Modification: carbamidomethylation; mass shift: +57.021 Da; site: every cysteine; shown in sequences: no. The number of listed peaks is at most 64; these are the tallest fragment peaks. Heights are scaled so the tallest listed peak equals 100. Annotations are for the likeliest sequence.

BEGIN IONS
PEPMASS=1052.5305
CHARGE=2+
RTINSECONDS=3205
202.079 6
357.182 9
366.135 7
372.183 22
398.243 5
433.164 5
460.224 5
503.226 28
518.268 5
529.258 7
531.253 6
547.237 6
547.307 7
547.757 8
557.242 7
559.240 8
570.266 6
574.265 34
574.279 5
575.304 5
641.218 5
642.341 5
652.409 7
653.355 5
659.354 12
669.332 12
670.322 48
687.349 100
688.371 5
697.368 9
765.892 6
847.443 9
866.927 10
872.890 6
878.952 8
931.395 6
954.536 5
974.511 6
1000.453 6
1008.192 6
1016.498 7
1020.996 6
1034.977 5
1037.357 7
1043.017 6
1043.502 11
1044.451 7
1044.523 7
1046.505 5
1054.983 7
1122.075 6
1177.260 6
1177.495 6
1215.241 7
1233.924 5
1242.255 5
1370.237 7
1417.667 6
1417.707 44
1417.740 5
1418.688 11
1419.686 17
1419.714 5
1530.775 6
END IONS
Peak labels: 687.349 is b(7) | 670.322 is b(7)-NH3 | 1417.707 is y(14) | 574.265 is b(6) | 503.226 is b(5) | 372.183 is b(4) | 669.332 is b(7)-H2O | 659.354 is a(7) | 1043.502 is precursor-H2O^2+ | 866.927 is y(17)^2+ | 547.307 is y(5) | 557.242 is b(6)-NH3 | 202.079 is b(2) | 974.511 is y(10) | 1530.775 is y(15) | 765.892 is y(15)^2+
Peptide candidates:
1. NSGIMALPMNTGAEAVETGLK (fairly confident)
PTMs: none
Molecular formula: C88H150N24O31S2
Mass error: +5.9 ppm
Intensity explained: 53%
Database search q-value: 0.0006
Residues whose order the peaks leave open: N1-S2, G3-I4, P8-T11, G12-V16, E17-K21

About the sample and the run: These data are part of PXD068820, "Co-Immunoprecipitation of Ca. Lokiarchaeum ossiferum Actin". The sample was obtained from Candidatus Lokiarchaeum ossiferum. Conditions of this sample: material: formaldehyde-crosslinked cell lysate; treatment: IgG beads (control); extract: immunoprecipitation, on-bead digest. Protein digestion was performed with trypsin. Mass spectrometer: timsTOF HT.